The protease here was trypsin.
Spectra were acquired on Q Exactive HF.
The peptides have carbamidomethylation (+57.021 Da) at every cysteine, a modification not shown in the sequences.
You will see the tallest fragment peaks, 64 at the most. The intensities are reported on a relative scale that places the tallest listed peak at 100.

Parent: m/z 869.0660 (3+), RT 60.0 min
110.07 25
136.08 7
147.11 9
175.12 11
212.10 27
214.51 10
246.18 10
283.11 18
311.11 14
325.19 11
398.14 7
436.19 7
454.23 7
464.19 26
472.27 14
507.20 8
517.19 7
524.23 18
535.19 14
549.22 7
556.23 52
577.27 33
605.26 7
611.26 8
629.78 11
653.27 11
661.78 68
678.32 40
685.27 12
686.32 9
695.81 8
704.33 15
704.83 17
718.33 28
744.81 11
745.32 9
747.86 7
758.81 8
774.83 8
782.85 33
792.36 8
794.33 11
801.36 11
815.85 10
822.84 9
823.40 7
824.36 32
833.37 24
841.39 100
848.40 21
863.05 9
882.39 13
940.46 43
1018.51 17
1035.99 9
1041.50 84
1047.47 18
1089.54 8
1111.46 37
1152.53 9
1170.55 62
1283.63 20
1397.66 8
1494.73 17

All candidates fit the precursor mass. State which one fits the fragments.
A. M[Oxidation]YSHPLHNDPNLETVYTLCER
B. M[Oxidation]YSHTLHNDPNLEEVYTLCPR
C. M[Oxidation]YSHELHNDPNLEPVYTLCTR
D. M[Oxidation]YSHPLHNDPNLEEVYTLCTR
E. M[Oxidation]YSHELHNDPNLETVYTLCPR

The answer is A, M[Oxidation]YSHPLHNDPNLETVYTLCER. Ion matches (b and y): 22 for A, 5 for B, 6 for C, 19 for D and 5 for E.

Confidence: 99%
Fragment annotation: imm. H 110.07; imm. Y 136.08; y1 175.12; PN internal 212.10; a2 283.11; b2 311.11; PNL internal 325.19; b3 398.14; PNLE internal 454.23; y3 464.19; b4-H2O 517.19; b9²⁺ 556.23; y4 577.27; b11-NH3²⁺ 653.27; b11²⁺ 661.78; y5 678.32; b12²⁺ 718.33; y12²⁺ 747.86; b13²⁺ 782.85; y6-NH3 824.36; b14²⁺ 833.37; y6 841.39; p-H2O³⁺ 863.05; b7 882.39; y7 940.46; y17²⁺ 1035.99; y8 1041.50; b9-CH4SO 1047.47; b9 1111.46; y9-H2O 1152.53; y9 1170.55; y10 1283.63; y11 1397.66; y12 1494.73